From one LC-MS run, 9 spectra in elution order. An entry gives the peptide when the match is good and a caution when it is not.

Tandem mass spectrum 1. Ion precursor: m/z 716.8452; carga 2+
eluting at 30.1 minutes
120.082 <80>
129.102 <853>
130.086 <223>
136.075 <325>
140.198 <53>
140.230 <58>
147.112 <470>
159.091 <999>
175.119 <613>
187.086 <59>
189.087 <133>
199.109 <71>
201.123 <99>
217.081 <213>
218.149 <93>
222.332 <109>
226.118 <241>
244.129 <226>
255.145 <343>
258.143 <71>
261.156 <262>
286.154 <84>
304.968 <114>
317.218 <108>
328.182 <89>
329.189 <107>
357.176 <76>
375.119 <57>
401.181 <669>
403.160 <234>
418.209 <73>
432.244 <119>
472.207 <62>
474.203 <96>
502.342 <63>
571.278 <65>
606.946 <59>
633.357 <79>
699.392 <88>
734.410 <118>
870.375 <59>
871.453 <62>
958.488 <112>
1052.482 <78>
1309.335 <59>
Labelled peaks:
y1-H2O	129.102
y1-NH3	130.086
y1	147.112
imm(W)	159.091
a2	189.087
int(SL)	201.123
b2	217.081
y2-NH3	244.129
y2	261.156
b3	403.160
b4	474.203
y6	633.357
y7	734.410
b8	870.375
y8	871.453
y9	958.488
b10-H2O	1052.482
Rank 1: SEWASHTASLTNK isolated at M+1 (confidence 0.99)
Explained intensity: 52%
Bond coverage: 9 of 12
From protein: Spindle assembly abnormal protein 6 homolog (Sass6, Q80UK7)
Protein positions: 197-209
Measured neutral mass: 1431.676 Da (M+1 peak)
Order not fixed by the main ion series: S1-E2, S9-T11

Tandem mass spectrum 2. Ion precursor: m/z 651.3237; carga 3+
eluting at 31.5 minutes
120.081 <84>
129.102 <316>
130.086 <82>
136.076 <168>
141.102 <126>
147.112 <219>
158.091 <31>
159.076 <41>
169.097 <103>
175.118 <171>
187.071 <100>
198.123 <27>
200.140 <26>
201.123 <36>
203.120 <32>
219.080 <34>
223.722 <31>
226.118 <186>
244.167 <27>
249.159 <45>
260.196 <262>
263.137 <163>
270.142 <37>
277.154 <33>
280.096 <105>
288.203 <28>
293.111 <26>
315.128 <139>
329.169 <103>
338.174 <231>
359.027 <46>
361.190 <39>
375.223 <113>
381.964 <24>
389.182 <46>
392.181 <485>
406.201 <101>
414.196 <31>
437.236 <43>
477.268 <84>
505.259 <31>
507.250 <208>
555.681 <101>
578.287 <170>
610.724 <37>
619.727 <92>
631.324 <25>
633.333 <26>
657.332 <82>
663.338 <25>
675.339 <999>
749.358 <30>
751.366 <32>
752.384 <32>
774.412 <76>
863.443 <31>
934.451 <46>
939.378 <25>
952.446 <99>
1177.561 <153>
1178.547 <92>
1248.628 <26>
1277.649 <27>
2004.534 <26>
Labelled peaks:
int(PA-CO)	141.102
y1-NH3	158.091
a2	159.076
int(PA)	169.097
y1	175.118
b2	187.071
int(PQ-CO)	198.123
int(SL)	201.123
int(PQ)	226.118
int(PAT)	270.142
b3	315.128
y7-H2O++	329.169
y7++	338.174
y4	406.201
b4	414.196
y5	507.250
y6	578.287
y7-H2O	657.332
y7	675.339
b7	751.366
y8	774.412
b10	952.446
b12	1177.561
Rank 1: GEQVSLHGGSPQVPATGSSR isolated at M+1 (confidence 0.99)
Explained intensity: 50%
Bond coverage: 11 of 19
From protein: MLX-interacting protein (Mlxip, Q2VPU4)
Protein positions: 658-677
Measured neutral mass: 1950.949 Da (M+1 peak)
Order not fixed by the main ion series: G1-E2, S5-H7, G8-S10, P11-Q12, G17-S19

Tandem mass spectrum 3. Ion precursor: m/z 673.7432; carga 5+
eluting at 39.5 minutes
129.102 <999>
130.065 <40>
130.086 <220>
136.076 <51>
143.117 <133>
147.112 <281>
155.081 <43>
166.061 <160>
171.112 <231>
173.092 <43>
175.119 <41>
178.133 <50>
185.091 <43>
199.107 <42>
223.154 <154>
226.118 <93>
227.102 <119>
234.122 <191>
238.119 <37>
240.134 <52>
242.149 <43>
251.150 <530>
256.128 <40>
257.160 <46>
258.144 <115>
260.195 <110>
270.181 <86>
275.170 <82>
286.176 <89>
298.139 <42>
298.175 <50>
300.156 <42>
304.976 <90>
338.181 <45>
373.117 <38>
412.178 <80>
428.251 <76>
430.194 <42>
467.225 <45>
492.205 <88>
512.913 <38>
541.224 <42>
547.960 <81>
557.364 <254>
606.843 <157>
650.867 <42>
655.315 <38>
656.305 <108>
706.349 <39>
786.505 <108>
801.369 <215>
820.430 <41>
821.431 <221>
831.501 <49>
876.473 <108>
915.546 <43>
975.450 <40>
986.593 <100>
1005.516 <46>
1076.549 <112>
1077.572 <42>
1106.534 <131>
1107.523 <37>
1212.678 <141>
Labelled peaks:
y1-H2O	129.102
y1-NH3	130.086
y1	147.112
a2	223.154
int(APG)	226.118
int(PGT-H2O)	238.119
b2	251.150
int(PGT)	256.128
y2	260.195
y5-H2O++	270.181
int(PEA)	298.139
int(PSL)	298.175
b3	338.181
int(PGTSS)	430.194
b4	467.225
y16+++	547.960
y5	557.364
y11++	606.843
y7	786.505
b7	820.430
y16++	821.431
y8	915.546
y9	986.593
y11	1212.678
Rank 1: LHSEKPQPSSWKEDAPGTSSPEAETKPSLLK isolated at M+3 (confidence 0.90)
Explained intensity: 56%
Bond coverage: 12 of 30
From protein: Zinc finger CW-type PWWP domain protein 1 (Zcwpw1, Q6IR42)
Protein positions: 26-56
Measured neutral mass: 3363.680 Da (M+3 peak)
Order not fixed by the main ion series: L1-H2, K5-Q7, P8-A15, P16-S20, P21-E22, T25-K26, P27-L29

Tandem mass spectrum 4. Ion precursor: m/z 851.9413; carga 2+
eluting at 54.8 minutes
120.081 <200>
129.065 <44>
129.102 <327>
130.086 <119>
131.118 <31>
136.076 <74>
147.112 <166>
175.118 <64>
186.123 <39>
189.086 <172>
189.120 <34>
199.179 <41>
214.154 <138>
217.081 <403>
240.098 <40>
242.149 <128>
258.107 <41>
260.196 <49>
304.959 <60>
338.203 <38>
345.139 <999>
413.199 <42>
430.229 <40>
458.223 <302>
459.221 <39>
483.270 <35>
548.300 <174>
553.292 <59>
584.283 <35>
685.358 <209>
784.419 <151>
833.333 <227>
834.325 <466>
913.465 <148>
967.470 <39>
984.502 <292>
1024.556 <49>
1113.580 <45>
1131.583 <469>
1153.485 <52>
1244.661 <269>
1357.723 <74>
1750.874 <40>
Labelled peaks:
imm(F)	120.081
y1-H2O	129.102
y1-NH3	130.086
y1	147.112
a2	189.086
int(QI-CO)	214.154
b2	217.081
int(EQ-H2O)	240.098
int(QI)	242.149
int(EQ)	258.107
y2	260.196
b3	345.139
a4	430.229
b4	458.223
y5	548.300
b5-H2O	553.292
y6	685.358
y7	784.419
y8	913.465
y9-NH3	967.470
y9	984.502
y10-H2O	1113.580
y10	1131.583
y11	1244.661
y12	1357.723
Rank 1: SEQILFAEVHSSNIK isolated at M+1 (confidence 0.99)
Explained intensity: 78%
Bond coverage: 11 of 14
From protein: Ubiquitin carboxyl-terminal hydrolase 32 (Usp32, F8VPZ3)
Protein positions: 961-975
Measured neutral mass: 1701.868 Da (M+1 peak)
Order not fixed by the main ion series: S1-E2, S11-N13

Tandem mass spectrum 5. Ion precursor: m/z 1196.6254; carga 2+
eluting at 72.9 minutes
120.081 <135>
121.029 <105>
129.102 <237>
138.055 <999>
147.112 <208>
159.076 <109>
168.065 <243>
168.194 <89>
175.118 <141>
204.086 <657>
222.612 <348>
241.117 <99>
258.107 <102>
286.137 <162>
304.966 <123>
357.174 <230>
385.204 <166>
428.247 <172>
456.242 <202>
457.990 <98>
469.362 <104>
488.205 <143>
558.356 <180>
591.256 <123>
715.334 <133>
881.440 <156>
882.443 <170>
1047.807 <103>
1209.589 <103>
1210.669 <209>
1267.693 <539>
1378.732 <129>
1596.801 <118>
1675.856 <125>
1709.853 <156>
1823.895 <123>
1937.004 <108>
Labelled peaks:
y1-H2O	129.102
y1	147.112
int(AN(deam)A)	258.107
b3	286.137
b4	357.174
int(N(deam)AVV)	385.204
a5	428.247
b5	456.242
y5	558.356
y11	1210.669
y12	1267.693
y13-NH3	1378.732
y16	1709.853
y18	1937.004
Rank 1: VAN(deam)AVVQNAEQGPNAEQLGQLLK (confidence 0.85) / none of these (confidence 0.15)
Explained intensity: 38%
Bond coverage: 8 of 22
From protein: Serine/threonine-protein phosphatase 6 regulatory subunit 1 (Ppp6r1, Q7TSI3)
Protein positions: 470-492
Measured neutral mass: 2391.236 Da
Order not fixed by the main ion series: V1-N3, V6-Q7, N8-Q11, P13-L18, G19-L22

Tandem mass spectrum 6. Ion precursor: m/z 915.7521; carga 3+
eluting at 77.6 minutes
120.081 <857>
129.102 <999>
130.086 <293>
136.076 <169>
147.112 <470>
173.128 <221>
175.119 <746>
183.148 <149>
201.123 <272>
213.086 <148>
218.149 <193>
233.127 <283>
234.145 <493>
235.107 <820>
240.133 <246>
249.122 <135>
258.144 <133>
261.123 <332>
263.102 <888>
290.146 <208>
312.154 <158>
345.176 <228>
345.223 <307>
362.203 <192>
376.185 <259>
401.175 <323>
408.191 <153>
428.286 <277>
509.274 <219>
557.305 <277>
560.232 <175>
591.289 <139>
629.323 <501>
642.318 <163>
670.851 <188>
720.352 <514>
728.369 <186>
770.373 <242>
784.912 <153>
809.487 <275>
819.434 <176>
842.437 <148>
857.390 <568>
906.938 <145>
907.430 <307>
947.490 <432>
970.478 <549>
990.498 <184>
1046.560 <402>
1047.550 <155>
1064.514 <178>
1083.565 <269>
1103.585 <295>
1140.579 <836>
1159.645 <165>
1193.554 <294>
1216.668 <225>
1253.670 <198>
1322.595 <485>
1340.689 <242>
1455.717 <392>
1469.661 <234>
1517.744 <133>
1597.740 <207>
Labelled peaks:
imm(F)	120.081
imm(Y)	136.076
y1	175.119
b2-H2O	240.133
b2	258.144
y2	290.146
int(TFI)	362.203
y3-H2O	401.175
int(PYF)	408.191
y5	629.323
y7	842.437
y8	970.478
y9	1083.565
Rank 1: EKPYFPIPEDC(cam)TFIQNVPLEDR, carrying a calcium ion in place of two protons (+37.947 Da) at an undetermined site (confidence 0.40) / none of these (confidence 0.60)
Measured neutral mass: 2744.234 Da

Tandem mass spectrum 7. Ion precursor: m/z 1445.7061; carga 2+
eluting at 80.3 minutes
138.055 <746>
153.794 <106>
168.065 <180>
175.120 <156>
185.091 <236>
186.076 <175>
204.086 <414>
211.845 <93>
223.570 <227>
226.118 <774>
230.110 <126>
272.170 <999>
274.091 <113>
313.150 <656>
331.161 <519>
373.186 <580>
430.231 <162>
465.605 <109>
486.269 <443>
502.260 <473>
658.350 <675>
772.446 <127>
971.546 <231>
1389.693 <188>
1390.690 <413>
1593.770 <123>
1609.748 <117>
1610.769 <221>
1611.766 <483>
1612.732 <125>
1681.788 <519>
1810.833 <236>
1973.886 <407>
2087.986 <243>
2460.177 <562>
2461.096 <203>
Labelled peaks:
y1	175.120
b2-H2O	185.091
y2	272.170
b3-H2O	313.150
b3	331.161
int(PQF)	373.186
b4	430.231
int(PQFL)	486.269
y4	502.260
y6	658.350
y9	971.546
y13	1389.693
y13 isotope	1390.690
y15	1609.748
Rank 1: TTQVPQFLYEAGYSSEDSIIGVTEPR isolated at M+3 (confidence 0.90)
Explained intensity: 48%
Bond coverage: 9 of 25
From protein: DEAH (Asp-Glu-Ala-His) box polypeptide 37 (Dhx37, Q6NZL1)
Protein positions: 278-303
Measured neutral mass: 2889.398 Da (M+3 peak)
Order not fixed by the main ion series: T1-Q3, P5-A11, G12-Y13, S14-D17, S18-I20, G21-V22, T23-E24

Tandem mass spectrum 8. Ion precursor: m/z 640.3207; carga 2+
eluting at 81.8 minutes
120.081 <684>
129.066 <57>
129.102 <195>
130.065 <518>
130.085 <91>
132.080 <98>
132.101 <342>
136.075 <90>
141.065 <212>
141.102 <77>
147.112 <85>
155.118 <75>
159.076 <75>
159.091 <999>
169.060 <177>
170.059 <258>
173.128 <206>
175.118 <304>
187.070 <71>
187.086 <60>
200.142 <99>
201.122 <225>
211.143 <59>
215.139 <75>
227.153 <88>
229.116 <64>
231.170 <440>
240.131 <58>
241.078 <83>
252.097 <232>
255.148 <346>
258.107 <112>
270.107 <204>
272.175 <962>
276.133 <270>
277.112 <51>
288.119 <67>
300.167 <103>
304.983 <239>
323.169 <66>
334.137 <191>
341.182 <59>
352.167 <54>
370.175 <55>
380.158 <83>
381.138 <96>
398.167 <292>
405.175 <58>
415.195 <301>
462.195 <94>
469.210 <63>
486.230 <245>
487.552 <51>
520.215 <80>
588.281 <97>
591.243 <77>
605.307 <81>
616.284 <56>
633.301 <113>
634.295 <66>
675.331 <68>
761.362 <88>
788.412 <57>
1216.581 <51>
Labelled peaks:
imm(F)	120.081
y1	132.101
imm(W)	159.091
y2	231.170
int(EGT-H2O)	270.107
a2	272.175
int(EGT)	288.119
b2	300.167
int(DAF)	334.137
int(FQE)	405.175
b3	415.195
int(DAFQ)	462.195
b4	486.230
a5	605.307
b5	633.301
b6	761.362
Rank 1: WIDAFQEGTVL isolated at M+1 (confidence 0.99)
Explained intensity: 45%
Bond coverage: 7 of 10
From protein: FYVE, RhoGEF and PH domain-containing protein 6 (Fgd6, Q69ZL1)
Protein positions: 1389-1399
Measured neutral mass: 1278.627 Da (M+1 peak)
Order not fixed by the main ion series: W1-I2, E7-T9

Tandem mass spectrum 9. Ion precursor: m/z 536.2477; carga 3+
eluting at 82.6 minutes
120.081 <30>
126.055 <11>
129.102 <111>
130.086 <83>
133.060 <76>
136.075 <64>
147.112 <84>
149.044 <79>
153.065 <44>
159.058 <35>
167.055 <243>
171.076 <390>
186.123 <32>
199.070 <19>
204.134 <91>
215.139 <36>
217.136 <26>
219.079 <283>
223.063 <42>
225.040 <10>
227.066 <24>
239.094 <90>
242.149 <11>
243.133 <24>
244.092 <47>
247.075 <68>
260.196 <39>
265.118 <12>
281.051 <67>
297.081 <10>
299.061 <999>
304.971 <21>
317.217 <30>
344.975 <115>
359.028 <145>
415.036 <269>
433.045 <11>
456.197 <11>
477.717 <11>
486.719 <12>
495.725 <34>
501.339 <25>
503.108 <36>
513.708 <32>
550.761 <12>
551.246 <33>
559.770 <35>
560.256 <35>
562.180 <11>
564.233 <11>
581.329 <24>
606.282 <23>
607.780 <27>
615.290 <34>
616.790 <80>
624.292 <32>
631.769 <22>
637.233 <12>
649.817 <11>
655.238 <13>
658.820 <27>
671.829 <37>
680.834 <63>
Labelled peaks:
y1-H2O	129.102
y1-NH3	130.086
imm(Y)	136.075
y1	147.112
y2-H2O	186.123
y2	204.134
a2	219.079
b2	247.075
y3	317.217
y10-H2O++	550.761
y10++	559.770
y5	581.329
y11-H2O++	615.290
y11++	624.292
y12-H2O++	671.829
y12++	680.834
Rank 1: DMLEASILDTYLGK + a calcium ion in place of two protons (+37.947 Da) (site open) (confidence 0.90)
Measured neutral mass: 1605.721 Da

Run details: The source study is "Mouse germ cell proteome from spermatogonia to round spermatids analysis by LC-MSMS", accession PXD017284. The sample material stems from Mus musculus. Digest: trypsin. Instrument and fragmentation method: Q Exactive HF, HCD.